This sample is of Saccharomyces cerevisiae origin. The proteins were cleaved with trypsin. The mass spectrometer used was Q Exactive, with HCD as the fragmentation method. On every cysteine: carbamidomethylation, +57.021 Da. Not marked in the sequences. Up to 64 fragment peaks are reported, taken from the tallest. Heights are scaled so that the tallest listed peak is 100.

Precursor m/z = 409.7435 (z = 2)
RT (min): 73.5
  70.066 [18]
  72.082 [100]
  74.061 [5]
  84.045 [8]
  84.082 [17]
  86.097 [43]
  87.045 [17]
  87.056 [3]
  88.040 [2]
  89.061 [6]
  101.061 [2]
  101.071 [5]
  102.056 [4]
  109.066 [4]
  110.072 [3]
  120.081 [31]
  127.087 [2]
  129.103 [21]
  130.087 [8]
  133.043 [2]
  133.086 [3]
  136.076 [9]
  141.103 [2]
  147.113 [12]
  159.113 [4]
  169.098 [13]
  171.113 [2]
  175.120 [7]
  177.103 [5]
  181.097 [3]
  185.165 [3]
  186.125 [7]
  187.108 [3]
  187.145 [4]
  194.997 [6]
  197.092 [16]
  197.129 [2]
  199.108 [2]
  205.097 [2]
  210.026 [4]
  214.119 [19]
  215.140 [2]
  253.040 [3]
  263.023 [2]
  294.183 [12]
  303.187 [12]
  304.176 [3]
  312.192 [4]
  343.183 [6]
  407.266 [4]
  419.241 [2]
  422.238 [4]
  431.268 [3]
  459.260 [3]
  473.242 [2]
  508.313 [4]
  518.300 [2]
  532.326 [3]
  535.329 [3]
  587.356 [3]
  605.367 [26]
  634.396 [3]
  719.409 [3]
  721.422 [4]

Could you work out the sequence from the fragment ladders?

Precursor m/z 409.7435 at 2+ works out to 817.472 Da neutral mass.

The y-ion series, read from the C-terminus, with a start of 19.018 (water plus a proton):
y1 147.113: +128.095 = K
y2 294.183: +147.070 = F
y3 407.266: +113.083 = L/I
y4 508.313: +101.047 = T
y5 605.367: +97.054 = P
y6 719.409: +114.042 = N
From the last y ion to the intact peptide (MH+): 99.07 = V

The matching peptide is VNPTLFK; 817.470 Da is its calculated mass. These steps cannot tell L from I.

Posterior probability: 0.99
Peak identities:
mz,ion
147.113,y1 +K
294.183,y2 +F
407.266,y3 +L
508.313,y4 +T
605.367,y5 +P
303.187,y5²⁺
719.409,y6 +N
214.119,b2 +VN
129.103,y1-H2O
130.087,y1-NH3
587.356,y5-H2O
197.092,b2-NH3
186.125,a2
171.113,internal PT-CO
181.097,internal PT-H2O
187.145,internal TL-CO
197.129,internal TL-H2O
199.108,internal PT
215.140,internal TL
312.192,internal PTL
459.260,internal PTLF
70.066,imm. P
72.082,imm. V
74.061,imm. T
84.082,imm. K-NH3
86.097,imm. L/I
87.056,imm. N
120.081,imm. F